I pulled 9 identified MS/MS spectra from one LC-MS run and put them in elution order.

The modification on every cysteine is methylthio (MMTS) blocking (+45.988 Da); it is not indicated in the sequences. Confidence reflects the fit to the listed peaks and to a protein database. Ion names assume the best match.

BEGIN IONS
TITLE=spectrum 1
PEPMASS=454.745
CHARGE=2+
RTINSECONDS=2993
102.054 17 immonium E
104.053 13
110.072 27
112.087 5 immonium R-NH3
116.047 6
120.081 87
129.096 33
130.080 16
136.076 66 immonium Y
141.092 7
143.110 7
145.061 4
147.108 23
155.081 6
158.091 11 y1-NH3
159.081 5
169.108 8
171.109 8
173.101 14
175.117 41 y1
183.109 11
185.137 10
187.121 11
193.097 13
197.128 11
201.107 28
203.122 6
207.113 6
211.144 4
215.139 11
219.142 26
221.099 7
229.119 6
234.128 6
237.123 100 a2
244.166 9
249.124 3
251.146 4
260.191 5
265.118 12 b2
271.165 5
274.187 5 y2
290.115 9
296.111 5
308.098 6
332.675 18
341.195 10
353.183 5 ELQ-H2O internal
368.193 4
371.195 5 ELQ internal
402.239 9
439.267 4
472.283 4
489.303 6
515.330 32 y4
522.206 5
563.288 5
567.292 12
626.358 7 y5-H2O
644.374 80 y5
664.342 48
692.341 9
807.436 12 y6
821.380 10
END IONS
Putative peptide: TYELQVR (almost certain, 99%)
Calculated mass: 907.4763 Da; Protein: Dolichyl-diphosphooligosaccharide--protein glycosyltransferase subunit MAGT1 (MAGT1, Q5ZJ06); Location: 146-152; Organism: Gallus gallus; Observed mass: 907.475 Da

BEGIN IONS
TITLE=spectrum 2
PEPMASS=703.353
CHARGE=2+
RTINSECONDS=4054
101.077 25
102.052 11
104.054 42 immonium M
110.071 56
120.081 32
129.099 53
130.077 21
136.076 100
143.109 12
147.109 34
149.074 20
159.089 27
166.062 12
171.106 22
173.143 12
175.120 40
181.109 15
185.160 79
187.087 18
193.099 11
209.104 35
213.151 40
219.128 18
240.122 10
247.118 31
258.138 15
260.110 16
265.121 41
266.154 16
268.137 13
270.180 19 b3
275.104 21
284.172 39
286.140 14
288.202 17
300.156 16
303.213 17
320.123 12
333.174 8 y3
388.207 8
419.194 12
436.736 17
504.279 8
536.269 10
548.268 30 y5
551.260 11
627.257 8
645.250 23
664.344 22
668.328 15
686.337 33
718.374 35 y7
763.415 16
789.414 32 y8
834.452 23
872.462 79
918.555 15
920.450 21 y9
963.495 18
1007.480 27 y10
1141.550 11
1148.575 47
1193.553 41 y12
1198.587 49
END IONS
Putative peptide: VLGESMAGISQN[Deamidated]AK (highly likely, 90%)
Calculated mass: 1404.6919 Da; Protein: Talin-1 (TLN1, P54939); Location: 1401-1414; Organism: Gallus gallus; Observed mass: 1404.691 Da

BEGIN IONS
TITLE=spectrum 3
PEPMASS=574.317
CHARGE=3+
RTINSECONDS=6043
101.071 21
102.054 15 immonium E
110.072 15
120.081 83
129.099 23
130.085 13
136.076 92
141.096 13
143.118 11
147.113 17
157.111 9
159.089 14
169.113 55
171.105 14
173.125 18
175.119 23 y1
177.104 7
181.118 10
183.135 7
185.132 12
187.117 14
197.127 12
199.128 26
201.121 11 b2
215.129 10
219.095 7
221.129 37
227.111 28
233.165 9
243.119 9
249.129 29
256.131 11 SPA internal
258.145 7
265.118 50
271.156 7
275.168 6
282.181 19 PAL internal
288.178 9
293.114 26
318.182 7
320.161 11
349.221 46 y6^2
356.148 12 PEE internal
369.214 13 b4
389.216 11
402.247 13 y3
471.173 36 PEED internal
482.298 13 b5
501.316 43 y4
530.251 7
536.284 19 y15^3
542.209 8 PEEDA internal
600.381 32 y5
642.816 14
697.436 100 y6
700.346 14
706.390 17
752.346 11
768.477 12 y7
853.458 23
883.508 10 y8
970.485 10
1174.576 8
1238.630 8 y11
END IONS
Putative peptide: LSPALPEEDAPVVNIR isolated at M+1 (almost certain, 99%)
Calculated mass: 1718.9203 Da; Protein: Transketolase (TKT, F1P1A5); Location: 284-299; Organism: Gallus gallus; Observed mass: 1719.929 Da (M+1 peak)

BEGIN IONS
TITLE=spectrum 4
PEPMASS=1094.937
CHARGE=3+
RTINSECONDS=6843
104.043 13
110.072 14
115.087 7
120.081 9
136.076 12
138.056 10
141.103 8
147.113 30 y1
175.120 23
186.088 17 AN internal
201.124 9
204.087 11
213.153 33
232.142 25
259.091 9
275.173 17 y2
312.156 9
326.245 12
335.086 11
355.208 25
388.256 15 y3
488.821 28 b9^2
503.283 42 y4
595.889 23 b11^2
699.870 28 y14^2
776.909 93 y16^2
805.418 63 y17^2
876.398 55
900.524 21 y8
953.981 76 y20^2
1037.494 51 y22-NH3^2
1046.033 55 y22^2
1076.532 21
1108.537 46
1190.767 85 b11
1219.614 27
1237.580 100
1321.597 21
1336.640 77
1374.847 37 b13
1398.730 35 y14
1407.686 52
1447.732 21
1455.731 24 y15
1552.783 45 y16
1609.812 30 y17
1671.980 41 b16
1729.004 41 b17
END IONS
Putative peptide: RKPVLPALTITPSPAEGPGPGGSAEANLVDLQK isolated at M+2 (highly likely, 90%)
Calculated mass: 3279.7827 Da; Protein: Dual specificity mitogen-activated protein kinase kinase 2 (MAP2K2, Q90891); Location: 5-37; Organism: Gallus gallus; Observed mass: 3281.789 Da (M+2 peak)

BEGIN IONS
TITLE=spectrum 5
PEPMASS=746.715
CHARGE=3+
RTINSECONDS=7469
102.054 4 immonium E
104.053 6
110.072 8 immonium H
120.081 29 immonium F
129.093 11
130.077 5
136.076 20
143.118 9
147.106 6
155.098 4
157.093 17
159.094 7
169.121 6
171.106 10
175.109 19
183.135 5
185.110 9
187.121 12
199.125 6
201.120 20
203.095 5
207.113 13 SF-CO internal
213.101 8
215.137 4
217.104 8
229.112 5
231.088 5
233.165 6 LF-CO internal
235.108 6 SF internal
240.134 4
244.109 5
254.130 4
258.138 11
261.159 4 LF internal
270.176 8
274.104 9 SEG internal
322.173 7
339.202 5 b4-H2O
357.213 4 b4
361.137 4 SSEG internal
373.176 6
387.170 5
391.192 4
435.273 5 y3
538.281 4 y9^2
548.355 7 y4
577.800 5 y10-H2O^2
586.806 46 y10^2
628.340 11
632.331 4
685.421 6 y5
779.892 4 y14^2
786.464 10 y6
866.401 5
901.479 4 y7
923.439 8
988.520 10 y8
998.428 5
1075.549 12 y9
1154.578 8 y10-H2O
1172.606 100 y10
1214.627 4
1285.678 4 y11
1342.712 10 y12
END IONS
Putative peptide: VGLSFSSSEGLPSSDTHLLFR isolated at M+2 (almost certain, 99%)
Calculated mass: 2235.1172 Da; Protein: Alpha-2-macroglobulin (A2M, A0A8V0ZSN0); Location: 567-587; Organism: Gallus gallus; Observed mass: 2237.123 Da (M+2 peak)

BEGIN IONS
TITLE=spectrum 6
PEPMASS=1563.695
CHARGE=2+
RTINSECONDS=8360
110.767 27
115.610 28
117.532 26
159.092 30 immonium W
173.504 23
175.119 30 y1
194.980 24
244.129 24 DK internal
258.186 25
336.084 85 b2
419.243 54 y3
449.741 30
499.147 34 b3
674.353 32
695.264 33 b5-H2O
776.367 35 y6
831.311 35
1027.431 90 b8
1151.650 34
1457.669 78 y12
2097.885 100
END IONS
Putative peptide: CWYTLDKAPENWDYSQGFVNQDMIR isolated at M+1 (highly likely, 90%)
Calculated mass: 3124.3517 Da; Protein: NADH-cytochrome b5 reductase 3 (A4GALT, A0A8V0YHD4); Location: 341-365; Organism: Gallus gallus; Observed mass: 3125.375 Da (M+1 peak)

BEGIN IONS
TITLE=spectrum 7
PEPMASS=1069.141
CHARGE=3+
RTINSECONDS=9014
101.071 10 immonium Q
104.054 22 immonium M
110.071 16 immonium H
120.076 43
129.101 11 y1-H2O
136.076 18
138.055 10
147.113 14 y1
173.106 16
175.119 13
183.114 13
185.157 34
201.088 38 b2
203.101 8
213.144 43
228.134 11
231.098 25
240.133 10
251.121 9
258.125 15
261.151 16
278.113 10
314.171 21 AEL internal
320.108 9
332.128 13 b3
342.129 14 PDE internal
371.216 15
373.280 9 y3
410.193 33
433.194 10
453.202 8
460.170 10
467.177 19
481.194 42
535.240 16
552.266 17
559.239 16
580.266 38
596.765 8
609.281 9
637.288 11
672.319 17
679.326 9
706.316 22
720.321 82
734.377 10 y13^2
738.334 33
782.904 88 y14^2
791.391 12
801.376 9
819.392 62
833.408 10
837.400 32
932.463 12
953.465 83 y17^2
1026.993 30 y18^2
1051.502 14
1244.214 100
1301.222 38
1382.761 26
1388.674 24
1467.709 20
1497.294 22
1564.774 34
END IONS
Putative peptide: EAMFDDDAEQFPDEPPMDHSDLVAELLK isolated at M+1 (highly likely, 90%)
Calculated mass: 3203.3951 Da; Protein: Cytoplasmic linker associated protein 2 (CLASP2, A0A8V0Z5A1); Location: 1293-1320; Organism: Gallus gallus; Observed mass: 3204.401 Da (M+1 peak)

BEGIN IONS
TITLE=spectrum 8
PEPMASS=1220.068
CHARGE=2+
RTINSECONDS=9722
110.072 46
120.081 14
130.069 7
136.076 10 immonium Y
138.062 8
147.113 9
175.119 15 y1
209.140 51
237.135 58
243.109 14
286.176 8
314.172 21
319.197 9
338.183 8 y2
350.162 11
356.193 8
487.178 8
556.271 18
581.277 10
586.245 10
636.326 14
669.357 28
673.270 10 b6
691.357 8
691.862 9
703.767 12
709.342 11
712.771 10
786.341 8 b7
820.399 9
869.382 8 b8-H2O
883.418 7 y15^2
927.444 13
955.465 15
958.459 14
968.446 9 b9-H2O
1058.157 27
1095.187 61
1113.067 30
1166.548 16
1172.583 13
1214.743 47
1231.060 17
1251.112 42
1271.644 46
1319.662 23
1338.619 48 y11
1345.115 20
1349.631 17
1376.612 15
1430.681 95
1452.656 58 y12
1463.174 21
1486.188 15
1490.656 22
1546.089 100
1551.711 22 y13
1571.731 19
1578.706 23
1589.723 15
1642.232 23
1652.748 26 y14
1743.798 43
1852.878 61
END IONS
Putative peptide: GEDEELLTVNPEDNCLALVYR isolated at M+1 (highly likely, 85%)
Calculated mass: 2437.1141 Da; Protein: Prolyl 3-hydroxylase OGFOD1 (OGFOD1, F1NBM0); Location: 480-500; Organism: Gallus gallus; Observed mass: 2438.121 Da (M+1 peak)

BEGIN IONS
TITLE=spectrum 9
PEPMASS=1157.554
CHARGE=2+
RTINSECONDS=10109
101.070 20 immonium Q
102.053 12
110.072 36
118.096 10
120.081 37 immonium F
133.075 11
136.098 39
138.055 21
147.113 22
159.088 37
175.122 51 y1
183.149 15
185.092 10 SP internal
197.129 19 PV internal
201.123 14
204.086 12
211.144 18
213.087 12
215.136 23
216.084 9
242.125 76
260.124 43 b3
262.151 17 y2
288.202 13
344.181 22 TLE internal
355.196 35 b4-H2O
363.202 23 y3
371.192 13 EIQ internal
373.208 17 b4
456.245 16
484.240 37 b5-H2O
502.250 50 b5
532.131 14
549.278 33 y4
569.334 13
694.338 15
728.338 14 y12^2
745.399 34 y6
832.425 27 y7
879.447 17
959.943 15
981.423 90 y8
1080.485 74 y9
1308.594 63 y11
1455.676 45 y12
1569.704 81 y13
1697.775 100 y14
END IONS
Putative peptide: SATLEIQNFDIVCSPVWTSR isolated at M+2 (almost certain, 99%)
Calculated mass: 2311.0977 Da; Protein: Collagen alpha-1(XII) chain (COL12A1, P13944); Location: 2702-2721; Organism: Gallus gallus; Observed mass: 2313.093 Da (M+2 peak)

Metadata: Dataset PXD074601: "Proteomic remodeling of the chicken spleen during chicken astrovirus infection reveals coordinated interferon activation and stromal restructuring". Organism: Gallus gallus. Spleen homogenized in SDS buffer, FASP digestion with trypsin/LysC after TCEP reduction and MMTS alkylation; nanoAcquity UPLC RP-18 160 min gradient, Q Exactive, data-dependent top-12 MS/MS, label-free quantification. Sample conditions: strain: specific-pathogen-free White Leghorn; material: spleen; time: 4 days post-infection. Peptides were produced with trypsin as the protease. These spectra were measured on Q Exactive.